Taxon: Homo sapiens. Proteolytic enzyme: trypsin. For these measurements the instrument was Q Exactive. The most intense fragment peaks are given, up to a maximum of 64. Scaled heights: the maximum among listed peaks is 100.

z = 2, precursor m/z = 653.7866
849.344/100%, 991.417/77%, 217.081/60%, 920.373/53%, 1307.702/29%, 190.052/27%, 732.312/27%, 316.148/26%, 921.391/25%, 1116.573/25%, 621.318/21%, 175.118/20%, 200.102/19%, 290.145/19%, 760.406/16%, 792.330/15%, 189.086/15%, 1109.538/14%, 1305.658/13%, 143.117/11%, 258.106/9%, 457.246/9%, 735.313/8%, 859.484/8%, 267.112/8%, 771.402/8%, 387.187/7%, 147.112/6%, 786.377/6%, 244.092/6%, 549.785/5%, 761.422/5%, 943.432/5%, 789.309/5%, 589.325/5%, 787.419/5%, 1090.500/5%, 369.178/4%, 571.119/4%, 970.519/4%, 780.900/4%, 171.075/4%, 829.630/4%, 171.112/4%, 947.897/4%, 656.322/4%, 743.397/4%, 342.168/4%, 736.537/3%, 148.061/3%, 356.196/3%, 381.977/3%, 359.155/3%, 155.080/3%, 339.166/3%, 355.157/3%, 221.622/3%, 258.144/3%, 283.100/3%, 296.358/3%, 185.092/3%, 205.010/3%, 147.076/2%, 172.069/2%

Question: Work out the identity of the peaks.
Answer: 175.118 (y1 +R); 290.145 (y2 +D); 792.330 (y7); 849.344 (y8 +G); 920.373 (y9 +A); 991.417 (y10 +A); 217.081 (b2 +SE); 316.148 (b3 +V); 387.187 (b4 +A); 369.178 (b4-H2O); 189.086 (a2); 143.117 (internal VA-CO); 171.112 (internal VA); 172.069 (internal GGG); 200.102 (internal AAG)

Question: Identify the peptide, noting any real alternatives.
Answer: SEVAAGGGSWDDR [99%]

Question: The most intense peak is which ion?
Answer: The ion y8 gives the peak at m/z 849.344; it corresponds to the last 8 residues (GGGSWDDR), charge 1+.

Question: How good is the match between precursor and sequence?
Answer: m/z calculated: 653.7866. Resulting error: +0.1 ppm.

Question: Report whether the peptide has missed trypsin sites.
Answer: No.

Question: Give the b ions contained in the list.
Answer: b2, b3 and b4.